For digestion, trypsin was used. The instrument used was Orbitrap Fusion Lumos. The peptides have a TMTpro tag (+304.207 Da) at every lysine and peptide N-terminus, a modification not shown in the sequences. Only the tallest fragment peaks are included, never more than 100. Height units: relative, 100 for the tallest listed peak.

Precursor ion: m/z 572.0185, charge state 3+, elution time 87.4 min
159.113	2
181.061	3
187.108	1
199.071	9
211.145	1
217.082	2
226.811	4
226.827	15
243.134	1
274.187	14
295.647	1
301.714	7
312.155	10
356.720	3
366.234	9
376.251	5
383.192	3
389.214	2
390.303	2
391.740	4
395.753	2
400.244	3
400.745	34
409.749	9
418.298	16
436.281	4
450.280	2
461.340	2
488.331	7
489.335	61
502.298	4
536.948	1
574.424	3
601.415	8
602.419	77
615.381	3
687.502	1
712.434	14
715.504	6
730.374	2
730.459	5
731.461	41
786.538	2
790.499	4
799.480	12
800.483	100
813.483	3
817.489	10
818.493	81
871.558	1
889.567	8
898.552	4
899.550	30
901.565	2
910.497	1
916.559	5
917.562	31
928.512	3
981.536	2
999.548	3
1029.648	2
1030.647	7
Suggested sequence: ALLIADTPIIDVR
Probability correct: 0.99
Modified residues: only the fixed ones | Molecular formula: C72[13C]7H137N17[15N]2O22 | Mass error: -1.4 ppm | Intensity explained: 29% | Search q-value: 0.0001 | Residues the ladder does not order: V12-R13
Annotated peaks: [(274.187, "y2"), (356.720, "y6(2+)"), (376.251, "b1"), (389.214, "y3"), (461.340, "a2"), (489.335, "b2"), (502.298, "y4"), (574.424, "a3"), (602.419, "b3"), (615.381, "y5"), (712.434, "y6"), (715.504, "b4"), (786.538, "b5"), (813.483, "y7"), (901.565, "b6"), (910.497, "y8-H2O"), (928.512, "y8"), (981.536, "y9-H2O"), (999.548, "y9")]